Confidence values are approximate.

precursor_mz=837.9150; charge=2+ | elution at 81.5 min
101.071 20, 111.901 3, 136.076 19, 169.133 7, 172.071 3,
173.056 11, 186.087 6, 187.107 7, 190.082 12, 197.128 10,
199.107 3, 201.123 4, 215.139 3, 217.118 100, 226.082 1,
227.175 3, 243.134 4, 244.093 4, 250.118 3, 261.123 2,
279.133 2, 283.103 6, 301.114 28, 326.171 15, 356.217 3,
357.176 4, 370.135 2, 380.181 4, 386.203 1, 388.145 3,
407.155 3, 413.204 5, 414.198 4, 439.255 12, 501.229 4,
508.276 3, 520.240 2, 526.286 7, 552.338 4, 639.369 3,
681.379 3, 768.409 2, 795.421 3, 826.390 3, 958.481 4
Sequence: DGQISPVELLENYPT [99%]
Elemental formula: C74H115N17O27; Theoretical neutral mass: 1673.8148 Da; Precursor mass error: +0.4 ppm; Matched intensity: 84%; Cleavages seen: 7 of 14; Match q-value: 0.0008; Protein match: DUF1400 domain-containing protein (Synpcc7942_2609, Q31JY0); Species: Synechococcus elongatus; Neutral mass: 1673.815 Da; Peptide ends: one end was not made by the enzyme; Residues whose order the peaks leave open: D1-G2, P6-E8, L9-N12, P14-T15
Fragment assignments:
- 101.071: immonium Q
- 136.076: immonium Y
- 169.133: internal PV-CO
- 173.056: b2
- 186.087: internal GQ
- 197.128: internal PV
- 199.107: y2-H2O
- 201.123: internal IS
- 215.139: internal EL-CO
- 217.118: y2
- 226.082: internal EN-H2O
- 227.175: internal LL
- 243.134: internal EL
- 244.093: internal EN
- 261.123: internal YP
- 283.103: b3-H2O
- 301.114: b3
- 326.171: internal PVE
- 356.217: internal ELL
- 357.176: internal LEN
- 380.181: y3
- 386.203: a4
- 407.155: internal ENY
- 413.204: internal SPVE
- 414.198: b4
- 439.255: internal PVEL
- 501.229: b5
- 520.240: internal LENY
- 552.338: internal PVELL
- 681.379: internal PVELLE
- 826.390: b8

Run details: The sample was prepared from Synechococcus elongatus PCC 7942 = FACHB-805. Experimental condition: strain: PCC 7942; material: isolated thylakoid membranes; genotype: wild type; medium: BG11; treatment: growth light (40 µmol photons m-2 s-1); time: 14 days. For digestion, trypsin was used. The mass spectrometer was Q Exactive.